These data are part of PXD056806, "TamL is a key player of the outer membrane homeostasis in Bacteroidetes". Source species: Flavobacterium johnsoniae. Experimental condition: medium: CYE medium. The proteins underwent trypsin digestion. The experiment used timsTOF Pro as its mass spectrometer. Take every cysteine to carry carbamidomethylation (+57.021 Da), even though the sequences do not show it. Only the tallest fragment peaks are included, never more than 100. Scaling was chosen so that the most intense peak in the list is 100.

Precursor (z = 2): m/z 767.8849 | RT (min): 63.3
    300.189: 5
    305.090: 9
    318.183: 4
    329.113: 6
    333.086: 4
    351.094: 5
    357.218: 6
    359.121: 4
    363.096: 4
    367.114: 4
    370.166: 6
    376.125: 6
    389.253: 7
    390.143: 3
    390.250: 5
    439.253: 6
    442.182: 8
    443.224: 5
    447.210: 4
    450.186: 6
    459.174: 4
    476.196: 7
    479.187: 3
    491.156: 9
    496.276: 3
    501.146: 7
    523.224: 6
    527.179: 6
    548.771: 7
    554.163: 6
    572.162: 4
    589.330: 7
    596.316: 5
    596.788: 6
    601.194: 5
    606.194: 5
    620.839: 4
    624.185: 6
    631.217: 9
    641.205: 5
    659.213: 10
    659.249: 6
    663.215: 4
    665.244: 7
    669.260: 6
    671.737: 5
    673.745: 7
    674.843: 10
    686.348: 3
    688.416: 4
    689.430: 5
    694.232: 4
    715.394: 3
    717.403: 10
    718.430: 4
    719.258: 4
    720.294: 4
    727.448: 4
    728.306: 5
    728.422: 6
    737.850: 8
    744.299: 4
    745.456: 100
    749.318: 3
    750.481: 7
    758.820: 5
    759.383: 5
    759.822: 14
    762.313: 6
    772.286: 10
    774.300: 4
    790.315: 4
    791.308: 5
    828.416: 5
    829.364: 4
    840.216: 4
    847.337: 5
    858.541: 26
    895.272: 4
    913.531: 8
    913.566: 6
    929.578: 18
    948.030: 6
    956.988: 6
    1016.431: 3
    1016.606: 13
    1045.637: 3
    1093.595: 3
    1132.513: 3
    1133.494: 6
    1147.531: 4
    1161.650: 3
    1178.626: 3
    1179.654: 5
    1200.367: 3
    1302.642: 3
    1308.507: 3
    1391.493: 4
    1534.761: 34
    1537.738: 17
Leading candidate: DANGCSAIGSVLITR isolated at M+1
Certainty: 85%
Could also be: another sequence or form (confidence 15%)
Modified residues: only the fixed ones
Formula: C62H108N20O23S
Intensity explained: 28%
Cleavages seen: 5 of 14
Measured neutral mass: 1533.755 Da (M+1 peak)
Fragment assignments: y3 (389.25), y7 (745.46), y8 (858.54), y9 (929.58), y10 (1016.61), y7-H2O (727.45), b7-NH3 (659.21), b8-NH3 (772.29), internal SVL (300.19), internal GCS (305.09)